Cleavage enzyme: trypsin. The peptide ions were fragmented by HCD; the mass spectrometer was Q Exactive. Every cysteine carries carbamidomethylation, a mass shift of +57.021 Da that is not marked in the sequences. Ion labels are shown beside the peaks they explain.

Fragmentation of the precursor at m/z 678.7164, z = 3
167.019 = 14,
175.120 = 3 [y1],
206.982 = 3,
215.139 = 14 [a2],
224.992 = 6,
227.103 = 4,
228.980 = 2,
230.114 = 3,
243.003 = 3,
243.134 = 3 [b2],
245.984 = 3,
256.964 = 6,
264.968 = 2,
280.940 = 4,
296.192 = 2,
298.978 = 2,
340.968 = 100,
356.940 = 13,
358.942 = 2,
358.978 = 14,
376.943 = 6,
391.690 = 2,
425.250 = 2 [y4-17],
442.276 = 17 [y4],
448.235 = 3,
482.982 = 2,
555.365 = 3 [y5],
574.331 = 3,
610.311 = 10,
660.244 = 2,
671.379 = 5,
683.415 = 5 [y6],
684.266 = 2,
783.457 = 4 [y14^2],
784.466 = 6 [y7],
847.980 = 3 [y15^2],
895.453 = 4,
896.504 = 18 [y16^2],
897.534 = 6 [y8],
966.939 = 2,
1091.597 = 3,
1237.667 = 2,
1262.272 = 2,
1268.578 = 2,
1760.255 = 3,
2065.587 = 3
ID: ELPEAQREALLTQIPLGR
Estimated probability: 0.99
Other contenders: none
PTMs: none
Error: +0.2 ppm
Bond coverage: 9 of 17
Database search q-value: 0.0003